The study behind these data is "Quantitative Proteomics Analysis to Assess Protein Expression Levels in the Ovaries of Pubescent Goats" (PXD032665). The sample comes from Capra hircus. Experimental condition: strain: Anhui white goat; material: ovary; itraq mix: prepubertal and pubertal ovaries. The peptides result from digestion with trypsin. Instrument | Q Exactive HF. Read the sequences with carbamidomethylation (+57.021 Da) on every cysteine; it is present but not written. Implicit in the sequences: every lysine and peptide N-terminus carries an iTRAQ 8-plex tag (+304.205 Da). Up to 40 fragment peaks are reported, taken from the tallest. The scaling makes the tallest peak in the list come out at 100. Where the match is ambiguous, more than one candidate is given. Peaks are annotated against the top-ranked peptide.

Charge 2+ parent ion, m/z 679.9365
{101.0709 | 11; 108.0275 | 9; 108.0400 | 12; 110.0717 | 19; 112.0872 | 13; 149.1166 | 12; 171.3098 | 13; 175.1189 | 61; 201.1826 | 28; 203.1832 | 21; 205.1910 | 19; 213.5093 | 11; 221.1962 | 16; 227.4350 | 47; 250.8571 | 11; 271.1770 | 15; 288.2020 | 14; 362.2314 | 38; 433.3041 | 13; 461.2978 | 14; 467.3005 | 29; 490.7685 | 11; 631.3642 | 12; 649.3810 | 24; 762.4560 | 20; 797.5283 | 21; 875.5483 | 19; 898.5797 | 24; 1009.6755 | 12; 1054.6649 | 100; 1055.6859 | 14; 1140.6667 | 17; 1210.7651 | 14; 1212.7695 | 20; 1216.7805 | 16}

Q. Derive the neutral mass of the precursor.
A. M = (m/z − 1.00728) × 2 = 1357.858 Da.

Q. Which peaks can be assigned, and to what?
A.
- y1 +R, 175.1189
- y2 +L, 288.2020
- y7, 797.5283
- y8 +T, 898.5797
- b1 +G, 362.2314
- b2 +V, 461.2978
- b4 +TS, 649.3810
- b5 +I, 762.4560
- b6 +L, 875.5483
- y2-NH3, 271.1770
- y4-NH3, 467.3005
- b4-H2O, 631.3642
- a2, 433.3041
- Imm-R-NH3, 112.0872

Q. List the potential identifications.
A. GVTSILPVLR
Reliability: 0.99

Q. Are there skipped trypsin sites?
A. The peptide contains none.